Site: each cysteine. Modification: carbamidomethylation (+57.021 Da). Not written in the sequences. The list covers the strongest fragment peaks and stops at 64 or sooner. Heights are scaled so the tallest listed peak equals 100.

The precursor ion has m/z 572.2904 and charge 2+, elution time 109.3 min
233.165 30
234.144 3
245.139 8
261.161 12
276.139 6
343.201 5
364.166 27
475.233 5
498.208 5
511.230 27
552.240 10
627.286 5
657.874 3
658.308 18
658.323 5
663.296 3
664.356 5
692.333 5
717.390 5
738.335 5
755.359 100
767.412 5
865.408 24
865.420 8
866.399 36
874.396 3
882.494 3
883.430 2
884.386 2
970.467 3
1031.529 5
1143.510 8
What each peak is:
y3 +CGK: 364.166
y4 +F: 511.230
y5 +F: 658.308
y6 +P: 755.359
y7 +Q: 883.430
b2 +LF: 261.161
y6-NH3: 738.335
y7-NH3: 866.399
a2: 233.165
Best match: LFQPFFCGK
Confidence: 99%
Alternative assignments: none
Modifications: only the fixed ones
Molecular formula: C56H78N12O12S
Theoretical neutral mass: 1142.5583 Da
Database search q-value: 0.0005
Precursor neutral mass: 1142.566 Da

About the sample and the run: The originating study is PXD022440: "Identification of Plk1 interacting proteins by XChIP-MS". Sample source (organism): Xenopus laevis. Conditions of this sample: material: chromatin immunoprecipitate from sperm nuclei replicated in egg extract; extract: formaldehyde cross-linked chromatin immunoprecipitation, in-gel tryptic digest. Digestion: trypsin. The data come from TripleTOF 4600.